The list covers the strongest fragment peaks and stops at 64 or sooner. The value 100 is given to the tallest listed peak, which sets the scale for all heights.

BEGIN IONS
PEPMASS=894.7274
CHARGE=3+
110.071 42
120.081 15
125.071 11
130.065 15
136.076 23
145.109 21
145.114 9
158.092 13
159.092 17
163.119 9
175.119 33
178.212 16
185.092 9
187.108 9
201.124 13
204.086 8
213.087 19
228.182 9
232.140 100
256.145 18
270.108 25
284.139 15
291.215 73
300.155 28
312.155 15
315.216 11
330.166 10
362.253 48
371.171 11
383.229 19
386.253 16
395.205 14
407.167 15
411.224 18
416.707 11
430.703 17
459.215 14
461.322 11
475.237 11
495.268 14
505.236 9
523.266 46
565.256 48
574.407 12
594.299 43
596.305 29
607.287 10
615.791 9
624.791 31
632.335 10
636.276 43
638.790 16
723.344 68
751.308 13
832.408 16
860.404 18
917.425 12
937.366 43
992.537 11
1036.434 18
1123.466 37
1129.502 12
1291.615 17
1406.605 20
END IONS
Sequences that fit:
1. (itraq4)-SYQAEHGPDFPWSVGEDMSADGR: 99%
Molecular formula: C113[13C]3H164N31[15N]O40S; Error: +1.1 ppm; Intensity explained: 65%; Bond coverage: 16 of 22; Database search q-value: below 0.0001; From protein: Phosphatidylserine lipase ABHD16A (Abhd16a, Q9Z1Q2); Residues: 502-524; Measured neutral mass: 2681.160 Da; Order taken from the database: P8-D9, P11-W12, G15-E16, S19-G22
Annotation:
mz,ion
110.071,immonium H
120.081,immonium F
136.076,immonium Y
145.109,cleaved tag
158.092,y1-NH3
159.092,immonium W
175.119,y1
185.092,PD-CO internal
187.108,SV internal
213.087,PD internal
232.140,b1
256.145,PW-CO internal
270.108,GPD internal
284.139,PW internal
371.171,PWS internal
395.205,b2
407.167,HGPD internal
430.703,b6++
459.215,b7++
495.268,a3
505.236,y5
523.266,b3
565.256,b9++
594.299,b4
636.276,y6
638.790,b10++
723.344,b5
751.308,y7
832.408,a6
860.404,b6
917.425,b7
937.366,y9
1036.434,y10
1123.466,y11
1129.502,b9
1406.605,y13

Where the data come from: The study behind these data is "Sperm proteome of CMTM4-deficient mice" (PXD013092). The sample is from Mus musculus. Sample details: material: sperm; itraq mix: Cmtm4 knockout and wild type. Protease used: trypsin. Analysis was carried out on Q Exactive.